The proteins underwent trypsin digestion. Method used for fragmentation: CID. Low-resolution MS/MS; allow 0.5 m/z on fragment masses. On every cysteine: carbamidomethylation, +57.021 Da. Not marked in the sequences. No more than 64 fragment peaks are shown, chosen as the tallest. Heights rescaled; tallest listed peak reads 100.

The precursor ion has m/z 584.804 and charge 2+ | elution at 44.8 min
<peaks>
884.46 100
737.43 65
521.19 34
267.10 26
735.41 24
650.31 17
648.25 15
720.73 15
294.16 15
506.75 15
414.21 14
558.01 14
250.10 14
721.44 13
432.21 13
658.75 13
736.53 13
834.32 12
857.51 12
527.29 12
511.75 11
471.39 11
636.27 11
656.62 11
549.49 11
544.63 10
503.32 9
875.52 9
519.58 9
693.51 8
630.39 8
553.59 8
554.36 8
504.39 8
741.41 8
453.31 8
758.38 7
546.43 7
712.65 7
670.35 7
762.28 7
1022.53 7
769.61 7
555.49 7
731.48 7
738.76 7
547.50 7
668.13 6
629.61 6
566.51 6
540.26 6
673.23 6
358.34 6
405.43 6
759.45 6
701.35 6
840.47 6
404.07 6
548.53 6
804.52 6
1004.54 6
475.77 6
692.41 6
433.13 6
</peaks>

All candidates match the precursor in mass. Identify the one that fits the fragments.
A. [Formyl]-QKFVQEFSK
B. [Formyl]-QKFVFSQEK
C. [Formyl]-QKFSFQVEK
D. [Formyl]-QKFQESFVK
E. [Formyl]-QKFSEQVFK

E.

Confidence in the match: 0.85
Ion assignments: 884.46 y7; 737.43 y6; 521.19 y4; 267.10 b2-H2O; 650.31 y5; 648.25 b5; 294.16 y2; 506.75 y8++; 414.21 b3-H2O; 432.21 b3; 511.75 b8++; 875.52 b7; 758.38 b6-H2O; 1022.53 b8; 1004.54 b8-H2O